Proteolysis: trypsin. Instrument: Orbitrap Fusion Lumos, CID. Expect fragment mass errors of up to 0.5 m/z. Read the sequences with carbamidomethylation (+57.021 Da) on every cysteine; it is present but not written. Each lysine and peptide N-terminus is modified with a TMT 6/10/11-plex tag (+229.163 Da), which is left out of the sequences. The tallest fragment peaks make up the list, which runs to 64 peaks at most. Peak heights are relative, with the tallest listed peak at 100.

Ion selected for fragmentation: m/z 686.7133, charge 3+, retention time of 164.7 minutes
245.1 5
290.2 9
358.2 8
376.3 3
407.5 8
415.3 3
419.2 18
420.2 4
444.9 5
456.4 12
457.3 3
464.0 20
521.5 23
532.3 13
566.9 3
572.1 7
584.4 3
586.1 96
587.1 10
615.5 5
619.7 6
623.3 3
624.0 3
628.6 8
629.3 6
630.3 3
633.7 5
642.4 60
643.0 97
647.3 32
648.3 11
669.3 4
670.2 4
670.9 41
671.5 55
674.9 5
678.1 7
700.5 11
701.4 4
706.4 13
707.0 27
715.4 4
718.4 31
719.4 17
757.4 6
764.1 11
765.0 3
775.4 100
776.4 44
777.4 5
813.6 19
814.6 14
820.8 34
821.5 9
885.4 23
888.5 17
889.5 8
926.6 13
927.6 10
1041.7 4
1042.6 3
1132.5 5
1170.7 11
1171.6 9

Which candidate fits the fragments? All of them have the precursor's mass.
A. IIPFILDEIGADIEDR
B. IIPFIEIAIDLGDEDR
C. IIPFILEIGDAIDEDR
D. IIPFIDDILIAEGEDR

The peptide is IIPFILDEIGADIEDR (A). b and y ions with a match: 17 for A, 6 for B, 11 for C and 6 for D.

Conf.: 99%
Ion assignments: 290.2 [y2], 407.5 [b5^2], 419.2 [y3], 420.2 [y3+i], 444.9 [y8^2], 456.4 [b2], 457.3 [b2+i], 464.0 [b6^2], 521.5 [b7^2], 532.3 [y4], 566.9 [y10^2], 586.1 [b8^2], 623.3 [y11^2], 642.4 [b9^2], 647.3 [y5], 648.3 [y5+i], 670.9 [b10^2], 700.5 [b4], 701.4 [b4+i], 706.4 [b11^2], 718.4 [y6], 719.4 [y6+i], 757.4 [y7-H2O], 764.1 [b12^2], 775.4 [y7], 776.4 [y7+i], 813.6 [b5], 820.8 [b13^2], 885.4 [b14^2], 888.5 [y8], 889.5 [y8+i], 926.6 [b6], 927.6 [b6+i], 1041.7 [b7], 1042.6 [b7+i], 1132.5 [y10], 1170.7 [b8], 1171.6 [b8+i]